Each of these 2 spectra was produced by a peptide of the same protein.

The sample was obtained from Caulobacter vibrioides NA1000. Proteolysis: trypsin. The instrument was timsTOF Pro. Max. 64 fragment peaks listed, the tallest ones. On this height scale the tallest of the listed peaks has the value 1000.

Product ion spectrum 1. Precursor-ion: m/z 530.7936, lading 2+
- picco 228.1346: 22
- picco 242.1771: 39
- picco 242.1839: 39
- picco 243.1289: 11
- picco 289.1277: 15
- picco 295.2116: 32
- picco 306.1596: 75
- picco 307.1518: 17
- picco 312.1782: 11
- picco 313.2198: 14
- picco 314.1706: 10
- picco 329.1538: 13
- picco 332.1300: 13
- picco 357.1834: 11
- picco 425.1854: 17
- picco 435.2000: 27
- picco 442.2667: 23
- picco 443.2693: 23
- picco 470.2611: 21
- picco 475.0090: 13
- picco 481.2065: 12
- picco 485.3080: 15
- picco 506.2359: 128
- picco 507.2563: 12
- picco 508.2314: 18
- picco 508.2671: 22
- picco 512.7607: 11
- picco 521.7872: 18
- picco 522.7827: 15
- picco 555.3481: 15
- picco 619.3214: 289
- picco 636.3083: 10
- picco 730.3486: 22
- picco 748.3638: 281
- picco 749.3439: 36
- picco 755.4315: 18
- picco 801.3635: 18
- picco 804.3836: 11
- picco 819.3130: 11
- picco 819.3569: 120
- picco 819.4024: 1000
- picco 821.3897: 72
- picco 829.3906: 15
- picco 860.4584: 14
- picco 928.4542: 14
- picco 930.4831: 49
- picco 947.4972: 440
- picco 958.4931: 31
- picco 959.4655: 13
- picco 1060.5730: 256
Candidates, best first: {"LKAELAEMR": "near certain, 99%"}
Ions assigned:
- picco 228.1346: 22 <unassigned>
- picco 242.1771: 39 <unassigned>
- picco 242.1839: 39 <b2>
- picco 243.1289: 11 <unassigned>
- picco 289.1277: 15 <y2-NH3>
- picco 295.2116: 32 <b3-H2O>
- picco 306.1596: 75 <y2>
- picco 307.1518: 17 <unassigned>
- picco 312.1782: 11 <unassigned>
- picco 313.2198: 14 <b3>
- picco 314.1706: 10 <int. AEL>
- picco 329.1538: 13 <unassigned>
- picco 332.1300: 13 <unassigned>
- picco 357.1834: 11 <unassigned>
- picco 425.1854: 17 <unassigned>
- picco 435.2000: 27 <y3>
- picco 442.2667: 23 <b4>
- picco 443.2693: 23 <unassigned>
- picco 470.2611: 21 <unassigned>
- picco 475.0090: 13 <unassigned>
- picco 481.2065: 12 <unassigned>
- picco 485.3080: 15 <unassigned>
- picco 506.2359: 128 <y4>
- picco 507.2563: 12 <unassigned>
- picco 508.2314: 18 <unassigned>
- picco 508.2671: 22 <unassigned>
- picco 512.7607: 11 <unassigned>
- picco 521.7872: 18 <precursor-H2O++>
- picco 522.7827: 15 <unassigned>
- picco 555.3481: 15 <b5>
- picco 619.3214: 289 <y5>
- picco 636.3083: 10 <unassigned>
- picco 730.3486: 22 <y6-H2O>
- picco 748.3638: 281 <y6>
- picco 749.3439: 36 <unassigned>
- picco 755.4315: 18 <b7>
- picco 801.3635: 18 <unassigned>
- picco 804.3836: 11 <unassigned>
- picco 819.3130: 11 <unassigned>
- picco 819.3569: 120 <unassigned>
- picco 819.4024: 1000 <y7>
- picco 821.3897: 72 <unassigned>
- picco 829.3906: 15 <unassigned>
- picco 860.4584: 14 <unassigned>
- picco 928.4542: 14 <unassigned>
- picco 930.4831: 49 <y8-NH3>
- picco 947.4972: 440 <y8>
- picco 958.4931: 31 <unassigned>
- picco 959.4655: 13 <unassigned>
- picco 1060.5730: 256 <precursor>

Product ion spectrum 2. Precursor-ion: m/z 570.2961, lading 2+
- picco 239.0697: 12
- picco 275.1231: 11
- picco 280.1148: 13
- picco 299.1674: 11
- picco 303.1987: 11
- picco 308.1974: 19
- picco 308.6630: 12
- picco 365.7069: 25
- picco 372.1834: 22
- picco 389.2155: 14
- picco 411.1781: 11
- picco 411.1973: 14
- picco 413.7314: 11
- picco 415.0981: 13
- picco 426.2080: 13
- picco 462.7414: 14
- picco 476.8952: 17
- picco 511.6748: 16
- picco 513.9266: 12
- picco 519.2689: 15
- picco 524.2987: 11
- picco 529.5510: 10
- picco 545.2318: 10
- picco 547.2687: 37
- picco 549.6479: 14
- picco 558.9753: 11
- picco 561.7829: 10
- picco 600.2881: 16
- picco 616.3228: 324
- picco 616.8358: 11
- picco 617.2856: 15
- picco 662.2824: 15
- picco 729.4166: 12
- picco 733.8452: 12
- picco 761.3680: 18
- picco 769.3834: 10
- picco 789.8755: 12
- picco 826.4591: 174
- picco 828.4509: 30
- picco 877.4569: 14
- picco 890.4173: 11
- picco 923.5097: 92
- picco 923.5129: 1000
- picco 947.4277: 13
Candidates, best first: {"TDPPIPMAAAR": "near certain, 99%"}
Ions assigned:
- picco 239.0697: 12 <unassigned>
- picco 275.1231: 11 <unassigned>
- picco 280.1148: 13 <unassigned>
- picco 299.1674: 11 <unassigned>
- picco 303.1987: 11 <unassigned>
- picco 308.1974: 19 <int. PPI>
- picco 308.6630: 12 <y6++>
- picco 365.7069: 25 <unassigned>
- picco 372.1834: 22 <unassigned>
- picco 389.2155: 14 <unassigned>
- picco 411.1781: 11 <unassigned>
- picco 411.1973: 14 <unassigned>
- picco 413.7314: 11 <y8++>
- picco 415.0981: 13 <unassigned>
- picco 426.2080: 13 <unassigned>
- picco 462.7414: 14 <unassigned>
- picco 476.8952: 17 <unassigned>
- picco 511.6748: 16 <unassigned>
- picco 513.9266: 12 <unassigned>
- picco 519.2689: 15 <y5>
- picco 524.2987: 11 <unassigned>
- picco 529.5510: 10 <unassigned>
- picco 545.2318: 10 <unassigned>
- picco 547.2687: 37 <unassigned>
- picco 549.6479: 14 <unassigned>
- picco 558.9753: 11 <unassigned>
- picco 561.7829: 10 <precursor-NH3++>
- picco 600.2881: 16 <unassigned>
- picco 616.3228: 324 <y6>
- picco 616.8358: 11 <unassigned>
- picco 617.2856: 15 <unassigned>
- picco 662.2824: 15 <unassigned>
- picco 729.4166: 12 <y7>
- picco 733.8452: 12 <unassigned>
- picco 761.3680: 18 <unassigned>
- picco 769.3834: 10 <unassigned>
- picco 789.8755: 12 <unassigned>
- picco 826.4591: 174 <y8>
- picco 828.4509: 30 <unassigned>
- picco 877.4569: 14 <unassigned>
- picco 890.4173: 11 <unassigned>
- picco 923.5097: 92 <unassigned>
- picco 923.5129: 1000 <y9>
- picco 947.4277: 13 <unassigned>

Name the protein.
Cell shape-determining protein MreC (mreC, B8H610).

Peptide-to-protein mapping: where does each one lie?
LKAELAEMR (92-100), TDPPIPMAAAR (124-134).

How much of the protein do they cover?
Coverage by residue: 20 of 346 (6%).